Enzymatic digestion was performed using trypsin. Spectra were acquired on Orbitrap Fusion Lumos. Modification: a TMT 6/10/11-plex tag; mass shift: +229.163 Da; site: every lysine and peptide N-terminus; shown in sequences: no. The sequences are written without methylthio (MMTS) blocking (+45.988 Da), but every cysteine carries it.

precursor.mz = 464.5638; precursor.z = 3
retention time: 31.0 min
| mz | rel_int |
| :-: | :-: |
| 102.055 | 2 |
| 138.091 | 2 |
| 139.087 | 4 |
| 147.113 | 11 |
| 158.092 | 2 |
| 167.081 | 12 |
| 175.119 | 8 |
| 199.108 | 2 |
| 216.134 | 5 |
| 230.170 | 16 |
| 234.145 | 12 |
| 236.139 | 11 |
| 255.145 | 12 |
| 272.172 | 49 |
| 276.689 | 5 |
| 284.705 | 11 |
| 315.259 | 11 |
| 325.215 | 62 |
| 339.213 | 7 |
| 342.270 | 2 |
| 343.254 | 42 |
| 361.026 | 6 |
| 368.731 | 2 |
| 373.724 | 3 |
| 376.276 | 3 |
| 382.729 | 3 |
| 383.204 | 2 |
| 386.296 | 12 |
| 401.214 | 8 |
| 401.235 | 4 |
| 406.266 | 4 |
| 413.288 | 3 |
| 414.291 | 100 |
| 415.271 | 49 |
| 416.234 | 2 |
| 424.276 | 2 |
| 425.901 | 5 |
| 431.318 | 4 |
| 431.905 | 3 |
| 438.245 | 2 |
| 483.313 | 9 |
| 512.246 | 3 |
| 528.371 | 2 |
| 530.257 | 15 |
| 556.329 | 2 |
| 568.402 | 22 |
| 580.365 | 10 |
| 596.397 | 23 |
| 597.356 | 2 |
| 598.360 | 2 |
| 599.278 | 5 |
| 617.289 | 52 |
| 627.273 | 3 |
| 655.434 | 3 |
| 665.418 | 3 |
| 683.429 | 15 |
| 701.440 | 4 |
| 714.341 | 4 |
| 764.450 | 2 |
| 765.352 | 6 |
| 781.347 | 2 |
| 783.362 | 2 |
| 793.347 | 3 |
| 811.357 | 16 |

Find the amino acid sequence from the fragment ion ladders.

Neutral mass 1390.670 Da (precursor m/z 464.5638, 3+).

Stepping through the y ions from the C-terminus, beginning from water plus a proton (19.018):
y1 175.119: +156.101 = R
y2 272.172: +97.053 = P
y3 401.214: +129.042 = E
y4 530.257: +129.043 = E
y5 617.289: +87.032 = S
y6 714.341: +97.052 = P
Between the last y ion and the whole peptide (MH+): 677.34 = a gap, left open

b series | from N-terminus | start H+ (1.007):
b1 343.254: +342.247 = L/I with the terminal +229.16
b2 414.291: +71.037 = A

From b 414.291, y 714.341 and the neutral mass: 264.05 = a gap, left open

From these steps alone: LA<264.05>PSEEPR. Mass does not tell L from I, so L stands for either.

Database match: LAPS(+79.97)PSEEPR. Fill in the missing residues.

PS(+79.97) weighs 264.051, for the gap of 264.05.
The whole peptide comes to 1390.670 Da, against 1390.670 measured.

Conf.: 99%
Fragment matches: y1 +R 175.119, y2 +P 272.172, y3 +E 401.214, y4 +E 530.257, y5 +S 617.289, y6 +P 714.341, b1 +L 343.254, b2 +A 414.291, y1-NH3 158.092, y2-NH3 255.145, y3-H2O 383.204, y4-H2O 512.246, y5-H2O 599.278, y7-H3PO4 783.362, b4-H3PO4 580.365, b6-H3PO4 764.450, a1 315.259, a2 386.296, precursor-H3PO4³⁺ 431.905, imm E 102.055, whole tag 230.170